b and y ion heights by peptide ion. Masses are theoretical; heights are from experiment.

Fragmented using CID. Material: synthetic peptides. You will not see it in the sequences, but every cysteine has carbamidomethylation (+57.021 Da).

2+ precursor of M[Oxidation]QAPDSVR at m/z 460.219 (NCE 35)
175.1190 50 y1
274.1874 35 y2
276.1013 304 b2
287.1532 24 y5++
322.6718 15 y6++
347.1384 420 b3
361.2194 116 y3
444.1911 56 b4
476.2463 35 y4
559.2181 67 b5
573.2991 999 y5
644.3362 590 y6
646.2501 46 b6
745.3185 20 b7
772.3948 37 y7

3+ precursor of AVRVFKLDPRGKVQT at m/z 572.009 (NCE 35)
171.1128 1 b2
238.1474 1 y4++
248.1241 3 y2
287.1790 1 b5++
327.2139 2 b3
344.7086 4 y6++
347.1925 1 y3
393.2350 999 y7++
407.7685 1 b7++
426.2823 2 b4
450.7485 1 y8++
465.2820 19 b8++
475.2875 3 y4
507.2906 3 y9++
513.8083 5 b9++
532.3090 29 y5
591.8589 1 b10++
620.3697 1 b11++
684.4172 6 b12++
688.4100 3 y6
694.4064 2 y12++
701.4457 7 b6
733.9514 8 b13++
772.4570 1 y13++
785.4628 8 y7
814.5298 1 b7
821.9912 1 y14++
900.4897 1 y8
929.5567 403 b8
1013.5738 1 y9
1182.7106 1 b10

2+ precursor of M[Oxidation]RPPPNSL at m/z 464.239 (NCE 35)
132.1019 3 y1
219.1339 90 y2
249.6283 12 b4++
298.1547 12 b5++
304.1438 746 b2
333.1768 4 y3
355.1761 52 b6++
398.6922 568 b7++
401.1966 22 b3
430.2296 20 y4
498.2493 14 b4
527.2824 15 y5
595.3021 4 b5
624.3351 999 y6
709.3450 160 b6
780.4363 4 y7
796.3770 43 b7

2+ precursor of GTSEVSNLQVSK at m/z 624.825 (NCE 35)
234.1448 209 y2
246.1084 4 b3
333.2133 233 y3
375.1510 58 b4
388.2191 1 y7++
461.2718 366 y4
474.2195 226 b5
502.2746 8 y9++
545.7906 238 y10++
561.2515 67 b6
574.3559 146 y5
596.3144 15 y11++
675.2944 36 b7
688.3988 211 y6
775.4308 999 y7
788.3785 110 b8
874.4993 344 y8
916.4371 139 b9
1003.5419 64 y9
1015.5055 264 b10
1090.5739 57 y10
1102.5375 73 b11

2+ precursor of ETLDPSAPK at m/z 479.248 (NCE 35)
147.1128 127 y1
231.0975 21 b2
244.1656 275 y2
250.1474 35 y5++
315.2027 131 y3
344.1816 83 b3
364.2029 148 y7++
402.2347 154 y4
459.2086 195 b4
499.2875 999 y5
556.2613 42 b5
614.3144 234 y6
643.2933 40 b6
714.3304 130 b7
727.3985 130 y7
811.3832 126 b8
828.4462 29 y8

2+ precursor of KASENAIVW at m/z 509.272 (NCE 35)
200.1394 1 b2
205.0972 412 y1
287.1714 1 b3
304.1656 293 y2
357.6927 14 b7++
407.2269 72 b8++
416.2140 5 b4
417.2496 23 y3
488.2867 8 y4
530.2569 6 b5
601.2940 28 b6
602.3297 10 y5
714.3781 393 b7
731.3723 1 y6
813.4465 999 b8
818.4043 5 y7
889.4414 2 y8

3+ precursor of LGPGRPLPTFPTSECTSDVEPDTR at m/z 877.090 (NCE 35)
276.1666 161 y2
309.1481 1 y5++
325.1870 9 b4
346.2161 3 b7++
391.1936 43 y3
416.1958 12 y7++
445.2664 7 b9++
481.2881 35 b5
488.2463 472 y4
510.2356 30 y9++
518.8005 59 b10++
567.3269 34 b11++
578.3409 37 b6
590.2510 23 y10++
617.2889 368 y5
661.3668 39 b13++
691.4250 171 b7
698.2883 34 y12++
716.3574 221 y6
725.8881 150 b14++
788.4777 114 b8
797.3385 538 y14++
805.9034 178 b15++
831.3843 201 y7
856.4272 432 b16++
889.5254 78 b9
899.9432 98 b17++
918.4163 276 y8
921.3965 24 y16++
957.4567 170 b18++
969.9229 242 y17++
1006.9910 500 b19++
1019.4640 202 y9
1026.4650 93 y18++
1036.5939 450 b10
1071.5122 999 b20++
1120.0386 52 b21++
1133.6466 23 b11
1153.0419 37 y20++
1177.5521 475 b22++
1179.4946 198 y10
1181.5526 59 y21++
1228.0759 31 b23++
1230.0790 32 y22++
1234.6942 26 b12
1258.5897 5 y23++
1308.5372 46 y11
1321.7263 28 b13
1395.5692 70 y12
1450.7689 49 b14
1496.6169 19 y13
1593.6697 75 y14
1610.7996 5 b15
1711.8472 8 b16
1740.7382 7 y15

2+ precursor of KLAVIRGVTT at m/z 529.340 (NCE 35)
221.1132 59 y2
242.1863 116 b2
263.1916 10 b5++
267.1557 18 y5++
313.2234 61 b3
320.1816 12 y3
341.2421 58 b6++
373.2320 37 y7++
377.2031 38 y4
408.7505 33 y8++
412.2918 136 b4
419.2871 130 b8++
465.2926 101 y9++
469.8109 439 b9++
525.3759 2 b5
533.3042 34 y5
646.3882 380 y6
681.4770 92 b6
738.4985 37 b7
745.4567 278 y7
816.4938 999 y8
837.5669 141 b8
929.5778 702 y9
938.6146 55 b9

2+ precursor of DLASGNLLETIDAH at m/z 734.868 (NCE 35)
227.1139 50 y2
229.1183 100 b2
300.1554 126 b3
342.1408 351 y3
387.1874 84 b4
444.2089 26 b5
455.2249 164 y4
456.2453 36 y8++
513.2667 19 y9++
556.2725 694 y5
558.2518 72 b6
585.2935 63 y11++
620.8120 843 y12++
671.3359 401 b7
677.3541 80 y13++
685.3151 814 y6
784.4199 249 b8
798.3992 999 y7
911.4833 273 y8
913.4625 247 b9
1014.5102 123 b10
1025.5262 190 y9
1082.5476 392 y10
1127.5942 170 b11
1169.5797 525 y11
1240.6168 130 y12
1242.6212 56 b12
1313.6583 40 b13

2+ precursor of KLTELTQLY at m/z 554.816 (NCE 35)
182.0812 362 y1
242.1863 29 b2
293.1840 5 b5++
295.1652 297 y2
343.2340 80 b3
407.7371 50 b7++
423.2238 133 y3
464.2791 695 b8++
472.2766 106 b4
524.2715 360 y4
585.3607 415 b5
637.3555 83 y5
686.4083 223 b6
766.3981 54 y6
814.4669 559 b7
867.4458 40 y7
927.5510 999 b8
980.5299 1 y8

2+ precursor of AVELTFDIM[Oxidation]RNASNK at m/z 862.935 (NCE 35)
261.1557 79 y2
300.1554 139 b3
348.1878 185 y3
413.2395 143 b4
419.2249 77 y4
475.2478 87 y8++
514.2871 195 b5
533.2678 181 y5
606.2955 162 y10++
653.8267 241 b11++
656.8193 230 y11++
661.3555 120 b6
689.3452 579 b12++
689.3689 579 y6
713.3614 960 y12++
732.8612 309 b13++
776.3825 703 b7
789.8827 519 b14++
827.4169 786 y14++
836.4043 774 y7
889.4666 85 b8
949.4884 999 y8
1036.5020 80 b9
1064.5153 427 y9
1192.6030 159 b10
1211.5837 375 y10
1306.6460 144 b11
1312.6315 226 y11
1377.6831 363 b12
1425.7155 25 y12
1464.7151 222 b13
1554.7581 20 y13
1578.7581 213 b14

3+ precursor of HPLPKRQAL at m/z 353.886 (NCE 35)
118.0631 1 b2++
132.1019 25 y1
203.1390 6 y2
223.1315 1 b4++
235.1190 46 b2
244.1530 1 y4++
287.1790 2 b5++
308.2005 62 y5++
331.1976 10 y3
348.2030 132 b3
356.7269 67 y6++
365.2296 7 b6++
413.2689 48 y7++
429.2589 16 b7++
445.2558 11 b4
461.7953 999 y8++
464.7774 137 b8++
487.2987 35 y4
573.3508 1 b5
615.3937 12 y5
712.4464 164 y6
729.4518 1 b6
825.5305 1 y7

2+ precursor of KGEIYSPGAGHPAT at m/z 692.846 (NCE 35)
186.1237 1 b2
288.1554 246 y3
305.6508 1 y7++
315.1663 20 b3
354.1772 3 y8++
388.2029 4 b7++
425.2143 12 y4
428.2504 57 b4
452.2322 3 b9++
479.2249 8 y10++
482.2358 32 y5
535.7669 247 y11++
549.2723 275 b11++
553.2729 17 y6
591.3137 103 b5
597.7988 108 b12++
610.2944 54 y7
628.7990 11 y13++
633.3173 999 b13++
678.3457 113 b6
707.3471 277 y8
775.3985 14 b7
794.3792 180 y9
832.4199 18 b8
903.4570 80 b9
957.4424 159 y10
960.4785 183 b10
1070.5265 58 y11
1097.5375 916 b11
1194.5902 4 b12
1199.5691 21 y12
1256.5906 110 y13
1265.6273 2 b13